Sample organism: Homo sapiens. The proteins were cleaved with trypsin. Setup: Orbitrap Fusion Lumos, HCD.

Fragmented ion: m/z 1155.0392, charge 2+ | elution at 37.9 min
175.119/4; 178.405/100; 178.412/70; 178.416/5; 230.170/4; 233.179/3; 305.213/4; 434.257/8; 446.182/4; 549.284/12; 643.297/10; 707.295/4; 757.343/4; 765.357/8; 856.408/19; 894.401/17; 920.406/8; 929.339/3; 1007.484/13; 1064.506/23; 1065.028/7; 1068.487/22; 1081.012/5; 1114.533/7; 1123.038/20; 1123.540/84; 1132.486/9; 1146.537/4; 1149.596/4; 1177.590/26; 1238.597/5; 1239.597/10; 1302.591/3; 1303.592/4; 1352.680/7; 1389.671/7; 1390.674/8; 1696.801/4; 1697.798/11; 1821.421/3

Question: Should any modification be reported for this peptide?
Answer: Yes. To be listed: a TMTpro tag on the N-terminus, oxidation on M14 and carbamidomethylation on C15.

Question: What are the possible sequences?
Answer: [TMTpro]-EDSEELGLPDVNPM[Oxidation]C[Carbamidomethyl]QR
Estimated confidence: 0.98

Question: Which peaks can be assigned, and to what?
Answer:
175.12  y1
707.30  y5
920.41  y7
1132.49  y9
1302.59  y11
434.26  b1
549.28  b2
765.36  b4
894.40  b5
1007.48  b6
1064.51  b7
1177.59  b8
1389.67  b10
446.18  y3-NH3
643.30  y5-CH4SO
757.34  y6-CH4SO
856.41  y7-CH4SO
1068.49  y9-CH4SO
1238.60  y11-CH4SO
1696.80  y15-CH4SO
1149.60  a8
1123.04  prec-CH4SO(2+)
305.21  intact tag
1303.59  y11 isotope
1390.67  b10 isotope

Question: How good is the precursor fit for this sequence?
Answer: Calculation gives m/z 1155.0391, hence an error of +0.1 ppm.

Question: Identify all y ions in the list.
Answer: y1, y5, y7, y9 and y11.